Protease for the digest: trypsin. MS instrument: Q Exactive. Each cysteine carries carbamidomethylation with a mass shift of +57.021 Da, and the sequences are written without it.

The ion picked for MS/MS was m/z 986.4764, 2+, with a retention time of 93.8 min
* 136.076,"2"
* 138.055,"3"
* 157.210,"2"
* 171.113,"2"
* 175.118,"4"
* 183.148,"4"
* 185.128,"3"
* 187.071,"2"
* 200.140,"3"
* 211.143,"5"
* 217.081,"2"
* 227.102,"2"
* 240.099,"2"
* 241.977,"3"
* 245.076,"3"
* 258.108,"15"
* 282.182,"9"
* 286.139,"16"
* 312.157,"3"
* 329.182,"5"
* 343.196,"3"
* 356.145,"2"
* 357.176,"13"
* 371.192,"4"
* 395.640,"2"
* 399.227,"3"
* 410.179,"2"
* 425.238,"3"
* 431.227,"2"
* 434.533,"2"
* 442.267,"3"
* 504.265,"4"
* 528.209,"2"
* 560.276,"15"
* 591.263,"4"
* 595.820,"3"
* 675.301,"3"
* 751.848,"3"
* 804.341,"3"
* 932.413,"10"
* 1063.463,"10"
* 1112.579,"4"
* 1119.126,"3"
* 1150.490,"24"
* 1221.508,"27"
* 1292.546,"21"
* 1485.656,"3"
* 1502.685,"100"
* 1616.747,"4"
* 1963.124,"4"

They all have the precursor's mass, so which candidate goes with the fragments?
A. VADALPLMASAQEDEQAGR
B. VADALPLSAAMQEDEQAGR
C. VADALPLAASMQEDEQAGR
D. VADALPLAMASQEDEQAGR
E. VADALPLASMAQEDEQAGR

C; VADALPLAASMQEDEQAGR.

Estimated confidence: 99%
Ions assigned: b2 (171.113) | y1 (175.118) | internal LP-CO (183.148) | internal AL (185.128) | internal AD (187.071) | internal LP (211.143) | internal ED-CO (217.081) | internal QE-H2O (240.099) | internal ED (245.076) | internal QE (258.108) | internal ALP (282.182) | b3 (286.139) | a4 (329.182) | internal LAAS (343.196) | b4 (357.176) | internal ADAL (371.192) | y5 (560.276) | y6 (675.301) | y14++ (751.848) | y7 (804.341) | y8 (932.413) | y9 (1063.463) | y10 (1150.490) | y11 (1221.508) | y12 (1292.546) | y14-NH3 (1485.656) | y14 (1502.685)